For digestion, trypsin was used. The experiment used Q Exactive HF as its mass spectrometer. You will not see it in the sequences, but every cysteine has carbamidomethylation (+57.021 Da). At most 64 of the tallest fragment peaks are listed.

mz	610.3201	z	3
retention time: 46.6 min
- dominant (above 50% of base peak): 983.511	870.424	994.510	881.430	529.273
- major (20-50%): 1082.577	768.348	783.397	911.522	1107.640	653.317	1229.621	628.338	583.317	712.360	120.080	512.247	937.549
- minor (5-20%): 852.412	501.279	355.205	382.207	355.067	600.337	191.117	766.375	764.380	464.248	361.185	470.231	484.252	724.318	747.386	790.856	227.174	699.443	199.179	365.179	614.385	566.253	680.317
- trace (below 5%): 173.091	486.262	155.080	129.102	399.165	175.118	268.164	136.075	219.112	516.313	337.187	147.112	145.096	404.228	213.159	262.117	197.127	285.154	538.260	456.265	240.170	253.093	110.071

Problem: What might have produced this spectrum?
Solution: FAPGINFVLSAELDHAK
Confidence: 99%
Alternative assignments: none in contention

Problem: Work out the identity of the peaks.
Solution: 147.112 (y1); 355.205 (y3); 470.231 (y4); 583.317 (y5); 712.360 (y6); 783.397 (y7); 870.424 (y8); 983.511 (y9); 1082.577 (y10); 219.112 (b2); 486.262 (b5); 747.386 (b7); 129.102 (y1-H2O); 766.375 (y7-NH3); 852.412 (y8-H2O); 1229.621 (b12-NH3); 191.117 (a2); 155.080 (PG internal); 213.159 (VL internal); 253.093 (DH internal); 262.117 (NF internal); 268.164 (PGI internal); 285.154 (GIN internal); 361.185 (NFV internal); 382.207 (PGIN internal); 529.273 (PGINF internal); 628.338 (PGINFV internal); 110.071 (Imm-H); 120.080 (Imm-F)
Probably co-isolated: ILILDEFTTR [z=2] - 175.118 (y1); 227.174 (b2); 653.317 (y5); 768.348 (y6); 881.430 (y7); 994.510 (y8)